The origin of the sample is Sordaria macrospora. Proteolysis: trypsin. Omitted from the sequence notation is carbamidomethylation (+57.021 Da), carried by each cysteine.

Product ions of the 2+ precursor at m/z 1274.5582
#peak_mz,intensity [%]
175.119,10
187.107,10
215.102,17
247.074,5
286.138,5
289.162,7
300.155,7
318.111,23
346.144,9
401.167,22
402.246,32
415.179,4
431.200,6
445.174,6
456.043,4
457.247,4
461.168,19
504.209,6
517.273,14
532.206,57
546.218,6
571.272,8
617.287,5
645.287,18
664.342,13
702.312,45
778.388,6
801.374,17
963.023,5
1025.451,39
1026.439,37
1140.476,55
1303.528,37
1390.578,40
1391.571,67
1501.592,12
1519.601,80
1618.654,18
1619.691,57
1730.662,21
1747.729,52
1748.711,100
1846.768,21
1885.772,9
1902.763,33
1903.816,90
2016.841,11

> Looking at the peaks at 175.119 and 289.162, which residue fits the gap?
The difference is 114.043, which corresponds to asparagine (N), residue mass 114.043.

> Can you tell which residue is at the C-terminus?
Arginine, symbol R.

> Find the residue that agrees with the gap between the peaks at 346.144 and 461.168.
The match is aspartate (D): gap 115.024, residue mass 115.027.

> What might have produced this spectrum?
DVMDALGVEVESYDSCNFDINR (prob. 99%)

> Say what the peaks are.
175.119	y1
187.107	a2
215.102	b2
247.074	int(MD)
286.138	int(GVE)
289.162	y2
300.155	int(DAL)
318.111	int(MDA)
346.144	b3
402.246	y3
461.168	b4
504.209	a5
517.273	y4
532.206	b5
645.287	b6
664.342	y5
702.312	b7
778.388	y6
801.374	b8
1025.451	y8
1140.476	y9
1303.528	y10
1390.578	y11
1391.571	y11 isotope
1501.592	y12-H2O
1519.601	y12
1618.654	y13
1730.662	y14-NH3
1747.729	y14
1846.768	y15
1885.772	y16-H2O
1903.816	y16

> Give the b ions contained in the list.
b2, b3, b4, b5, b6, b7 and b8.

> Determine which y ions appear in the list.
y1, y2, y3, y4, y5, y6, y8, y9, y10, y11, y12, y13, y14, y15 and y16.

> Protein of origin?
Carboxypeptidase (SMACR_01911, A0A8S8ZX07), residues 416 to 437.

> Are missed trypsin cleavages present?
Missed sites: 0.